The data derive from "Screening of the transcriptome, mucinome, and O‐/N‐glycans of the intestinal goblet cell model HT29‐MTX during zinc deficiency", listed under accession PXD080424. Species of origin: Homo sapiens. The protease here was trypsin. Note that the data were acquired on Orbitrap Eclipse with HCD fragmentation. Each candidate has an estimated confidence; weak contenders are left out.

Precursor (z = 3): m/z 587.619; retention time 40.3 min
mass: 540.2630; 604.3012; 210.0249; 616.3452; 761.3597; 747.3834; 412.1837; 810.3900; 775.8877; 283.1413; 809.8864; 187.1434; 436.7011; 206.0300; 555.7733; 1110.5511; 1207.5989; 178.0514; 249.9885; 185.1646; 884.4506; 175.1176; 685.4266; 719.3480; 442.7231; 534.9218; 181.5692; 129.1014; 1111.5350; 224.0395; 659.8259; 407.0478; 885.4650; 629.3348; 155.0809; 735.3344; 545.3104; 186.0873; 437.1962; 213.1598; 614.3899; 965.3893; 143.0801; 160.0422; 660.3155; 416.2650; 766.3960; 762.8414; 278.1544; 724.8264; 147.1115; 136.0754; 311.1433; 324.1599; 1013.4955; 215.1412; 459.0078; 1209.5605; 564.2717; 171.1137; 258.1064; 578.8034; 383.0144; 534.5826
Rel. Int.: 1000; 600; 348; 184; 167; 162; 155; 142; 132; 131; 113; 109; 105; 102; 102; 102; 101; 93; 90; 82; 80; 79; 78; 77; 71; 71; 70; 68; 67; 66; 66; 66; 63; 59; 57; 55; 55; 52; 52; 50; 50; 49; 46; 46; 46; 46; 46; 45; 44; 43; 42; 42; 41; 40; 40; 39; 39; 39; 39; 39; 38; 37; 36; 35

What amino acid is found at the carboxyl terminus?
It is arginine (R).

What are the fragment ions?
540.2630	y14 3+
604.3012	y10 2+
616.3452	y5
761.3597	y13 2+
747.3834	y6
412.1837	internal PGQE
810.3900	y14 2+ isotope
283.1413	internal PGQ
809.8864	y14 2+
555.7733	y9 2+
1110.5511	y9
1207.5989	y10
884.4506	y7
175.1176	y1
442.7231	y7 2+
659.8259	y11-H2O 2+
545.3104	y4
143.0801	b2
660.3155	y11-NH3 2+
416.2650	y3
324.1599	internal EPP
1013.4955	y8

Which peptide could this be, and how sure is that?
#1 AAPGQEPPEHMAELQR, firm